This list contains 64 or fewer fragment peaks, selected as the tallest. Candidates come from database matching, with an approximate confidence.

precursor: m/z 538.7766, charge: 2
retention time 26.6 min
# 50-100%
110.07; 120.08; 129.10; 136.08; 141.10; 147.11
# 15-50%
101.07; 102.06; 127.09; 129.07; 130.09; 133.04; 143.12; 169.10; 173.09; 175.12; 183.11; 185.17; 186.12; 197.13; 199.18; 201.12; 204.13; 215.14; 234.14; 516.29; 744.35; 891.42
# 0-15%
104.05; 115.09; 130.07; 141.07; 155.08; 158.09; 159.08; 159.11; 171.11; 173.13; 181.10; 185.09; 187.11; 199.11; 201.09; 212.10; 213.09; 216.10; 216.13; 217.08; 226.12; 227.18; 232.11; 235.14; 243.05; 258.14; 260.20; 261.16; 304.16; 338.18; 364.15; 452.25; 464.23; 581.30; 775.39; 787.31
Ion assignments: 147.11 y1+ | 234.14 y2+ | 452.25 y4+ | 744.35 y6+ | 891.42 y7+ | 186.12 b1+ | 129.10 y1-H2O+ | 130.09 y1-NH3+ | 216.13 y2-H2O+ | 364.15 int(YEA) | 102.06 immonium E | 120.08 immonium F | 136.08 immonium Y
What it could be: {"[+57.0215]-KFYEAFSK": "50%", "K[+57.0215]FYEAFSK": "35%"}
The fragments leave the site open.
Neutral mass: 1075.539 Da

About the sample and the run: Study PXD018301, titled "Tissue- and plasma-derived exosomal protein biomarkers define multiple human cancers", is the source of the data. Species listed for the study: Homo sapiens and Mus musculus. The study profiles the proteome of exosomes and exomeres from cancer cell lines, tissue explants, plasma and other bodily fluids to find pan-exosome markers and cancer-specific exosomal protein biomarkers. Experimental condition: strain: 4T1 (breast cancer cell line); material: exosomes from cell culture supernatant; extract: sequential ultracentrifugation, tryptic digest. Digestion: trypsin. Fragmentation used: HCD.